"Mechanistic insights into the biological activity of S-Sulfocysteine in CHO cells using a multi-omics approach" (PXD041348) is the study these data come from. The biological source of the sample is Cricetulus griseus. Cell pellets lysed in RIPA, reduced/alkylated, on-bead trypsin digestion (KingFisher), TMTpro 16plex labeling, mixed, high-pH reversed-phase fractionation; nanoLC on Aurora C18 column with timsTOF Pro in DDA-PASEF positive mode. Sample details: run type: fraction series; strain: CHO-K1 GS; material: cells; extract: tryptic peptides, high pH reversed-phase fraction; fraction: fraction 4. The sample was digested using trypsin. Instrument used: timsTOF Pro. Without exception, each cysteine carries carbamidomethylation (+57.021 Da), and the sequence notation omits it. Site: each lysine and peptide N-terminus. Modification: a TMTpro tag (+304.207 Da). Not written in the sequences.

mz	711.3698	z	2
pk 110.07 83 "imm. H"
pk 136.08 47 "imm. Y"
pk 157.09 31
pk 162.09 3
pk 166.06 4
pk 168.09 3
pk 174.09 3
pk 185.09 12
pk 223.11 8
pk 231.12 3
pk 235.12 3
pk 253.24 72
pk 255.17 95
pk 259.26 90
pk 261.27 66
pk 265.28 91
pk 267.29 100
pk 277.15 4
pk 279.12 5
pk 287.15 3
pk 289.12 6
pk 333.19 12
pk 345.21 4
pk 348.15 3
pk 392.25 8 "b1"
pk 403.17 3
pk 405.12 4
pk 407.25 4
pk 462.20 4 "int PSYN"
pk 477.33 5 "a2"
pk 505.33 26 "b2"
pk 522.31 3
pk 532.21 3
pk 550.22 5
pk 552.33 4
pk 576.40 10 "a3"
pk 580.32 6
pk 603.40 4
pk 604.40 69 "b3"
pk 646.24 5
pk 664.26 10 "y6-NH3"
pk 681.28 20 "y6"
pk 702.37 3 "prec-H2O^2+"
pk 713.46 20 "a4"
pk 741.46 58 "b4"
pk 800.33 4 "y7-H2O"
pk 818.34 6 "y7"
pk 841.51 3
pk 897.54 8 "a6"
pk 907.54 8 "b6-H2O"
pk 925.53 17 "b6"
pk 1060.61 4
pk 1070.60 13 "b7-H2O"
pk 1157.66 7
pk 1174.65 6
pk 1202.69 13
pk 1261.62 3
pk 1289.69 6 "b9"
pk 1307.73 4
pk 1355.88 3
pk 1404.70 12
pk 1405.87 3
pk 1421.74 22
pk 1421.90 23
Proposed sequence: SIVHPSYNSN
Conf.: 0.99
Elemental formula: C56[13C]7H97N15[15N]2O20; Share of listed intensity explained: 36%; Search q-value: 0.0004; Protein: Serine protease 1 (PRSS1, P00760); Residues: 93-102; Observed mass: 1420.725 Da; Termini: one end was not made by the enzyme; Residues whose order the peaks leave open: P5-S6, Y7-S9